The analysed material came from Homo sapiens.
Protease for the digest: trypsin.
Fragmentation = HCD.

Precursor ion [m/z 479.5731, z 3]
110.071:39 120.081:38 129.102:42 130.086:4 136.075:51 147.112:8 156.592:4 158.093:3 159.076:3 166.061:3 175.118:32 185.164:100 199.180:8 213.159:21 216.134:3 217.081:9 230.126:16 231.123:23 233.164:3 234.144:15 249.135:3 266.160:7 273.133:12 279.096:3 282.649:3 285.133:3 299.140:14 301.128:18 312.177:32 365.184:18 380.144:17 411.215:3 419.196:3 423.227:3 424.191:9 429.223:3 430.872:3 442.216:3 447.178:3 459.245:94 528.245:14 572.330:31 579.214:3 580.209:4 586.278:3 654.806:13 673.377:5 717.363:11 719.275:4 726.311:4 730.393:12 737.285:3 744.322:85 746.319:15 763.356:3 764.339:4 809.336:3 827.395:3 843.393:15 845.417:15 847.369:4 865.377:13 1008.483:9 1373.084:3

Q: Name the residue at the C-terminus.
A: R (arginine).

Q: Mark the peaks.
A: 110.071 = imm(H), 120.081 = imm(F), 136.075 = imm(Y), 156.592 = y2++, 158.093 = y1-NH3, 159.076 = GT internal, 175.118 = y1, 230.126 = y3++, 249.135 = b2-NH3, 266.160 = b2, 273.133 = HY-CO internal, 279.096 = YD internal, 285.133 = FH internal, 301.128 = HY internal, 312.177 = y2, 411.215 = b3-H2O, 424.191 = b7-H2O++, 429.223 = b3, 442.216 = y3-NH3, 459.245 = y3, 572.330 = y4, 579.214 = HYYD internal, 586.278 = y9++, 654.806 = y10++, 673.377 = y5, 730.393 = y6, 746.319 = b6-H2O, 764.339 = b6, 845.417 = y7, 847.369 = b7-H2O, 865.377 = b7, 1008.483 = y8

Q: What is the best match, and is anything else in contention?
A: {"KHYYDGTIFHR": 0.99}

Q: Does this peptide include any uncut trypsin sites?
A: The sequence shows 1: after K1.

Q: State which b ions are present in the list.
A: b2, b3, b6 and b7.

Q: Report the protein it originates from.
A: RING-type E3 ubiquitin-protein ligase PPIL2 (PPIL2, Q13356), residues 313 to 323.